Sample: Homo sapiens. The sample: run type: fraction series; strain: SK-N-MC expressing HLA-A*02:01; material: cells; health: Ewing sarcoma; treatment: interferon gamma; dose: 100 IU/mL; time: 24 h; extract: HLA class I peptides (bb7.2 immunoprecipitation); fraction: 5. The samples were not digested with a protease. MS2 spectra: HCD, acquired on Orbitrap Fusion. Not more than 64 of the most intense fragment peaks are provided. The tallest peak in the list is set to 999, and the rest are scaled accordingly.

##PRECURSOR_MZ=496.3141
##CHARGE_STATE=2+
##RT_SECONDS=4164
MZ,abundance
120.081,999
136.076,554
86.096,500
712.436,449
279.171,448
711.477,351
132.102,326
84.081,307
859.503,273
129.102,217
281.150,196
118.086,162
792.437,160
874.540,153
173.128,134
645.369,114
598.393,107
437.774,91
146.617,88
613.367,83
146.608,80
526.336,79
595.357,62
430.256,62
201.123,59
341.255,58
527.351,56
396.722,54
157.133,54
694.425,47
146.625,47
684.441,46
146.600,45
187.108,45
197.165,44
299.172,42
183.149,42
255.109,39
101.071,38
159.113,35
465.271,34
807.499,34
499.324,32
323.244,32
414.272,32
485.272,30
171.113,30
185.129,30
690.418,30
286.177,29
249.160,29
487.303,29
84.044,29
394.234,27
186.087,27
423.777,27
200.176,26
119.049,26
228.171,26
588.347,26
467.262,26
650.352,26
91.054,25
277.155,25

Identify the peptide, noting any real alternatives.
ALKSVVLYV (prob. 0.98)

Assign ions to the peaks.
84.08 → immonium K-NH3
86.10 → immonium L/I
118.09 → y1
136.08 → immonium Y
157.13 → a2
185.13 → b2
281.15 → y2
286.18 → internal SVV
394.23 → y3
414.27 → internal KSVV
437.77 → b8(2+)
487.30 → prec-H2O(2+)
499.32 → b5
598.39 → b6
711.48 → b7
807.50 → y7
874.54 → b8
Probably co-isolated: KVLGQSVFL, charge 2, m/z 495.80; its peaks: y1 132.10, b2 228.17, y2 279.17, b3 341.26, y4 465.27, b5 526.34, b6 613.37, y6 650.35, b7 712.44, b8 859.50